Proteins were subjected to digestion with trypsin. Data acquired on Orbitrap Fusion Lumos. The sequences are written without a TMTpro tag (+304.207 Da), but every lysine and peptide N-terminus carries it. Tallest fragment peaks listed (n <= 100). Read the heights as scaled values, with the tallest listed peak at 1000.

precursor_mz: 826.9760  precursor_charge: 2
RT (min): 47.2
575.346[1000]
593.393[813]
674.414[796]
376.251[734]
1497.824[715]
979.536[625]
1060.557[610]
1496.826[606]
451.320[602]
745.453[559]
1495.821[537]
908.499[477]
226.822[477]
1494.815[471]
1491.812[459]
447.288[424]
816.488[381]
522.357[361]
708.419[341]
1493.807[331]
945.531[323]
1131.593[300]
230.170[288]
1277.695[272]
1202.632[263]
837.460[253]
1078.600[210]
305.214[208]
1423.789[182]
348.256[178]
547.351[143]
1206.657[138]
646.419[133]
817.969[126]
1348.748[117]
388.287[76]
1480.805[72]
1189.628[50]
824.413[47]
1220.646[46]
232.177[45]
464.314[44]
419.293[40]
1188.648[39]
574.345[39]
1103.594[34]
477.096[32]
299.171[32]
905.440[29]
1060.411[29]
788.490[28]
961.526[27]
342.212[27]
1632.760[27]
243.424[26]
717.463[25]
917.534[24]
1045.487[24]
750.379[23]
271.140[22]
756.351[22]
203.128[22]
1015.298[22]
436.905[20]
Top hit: AAQVAAEDAAK (99%)
Modifications: only the fixed ones; Chemical formula: C59[13C]14H123N15[15N]4O23; Share of listed intensity explained: 68%; Backbone bonds with an ion: 10 of 10; Protein match: Small ribosomal subunit protein uS11 (rpsK, Q6MJ34); Position in protein: 63-73; Organism: Bdellovibrio bacteriovorus; Observed mass: 1651.937 Da; Termini: one end was not made by the enzyme
Ions assigned:
451.320,y1
522.357,y2
593.393,y3
708.419,y4
837.460,y5
908.499,y6
979.536,y7
1078.600,y8
1206.657,y9
1277.695,y10
376.251,b1
447.288,b2
575.346,b3
674.414,b4
745.453,b5
816.488,b6
945.531,b7
1060.557,b8
1131.593,b9
1202.632,b10
961.526,y7-18
1188.648,y9-18
1189.628,y9-17
348.256,a1
419.293,a2
547.351,a3
646.419,a4
788.490,a6
917.534,a7
1103.594,a9
817.969,prec-18^2
299.171,internal AQV
305.214,whole tag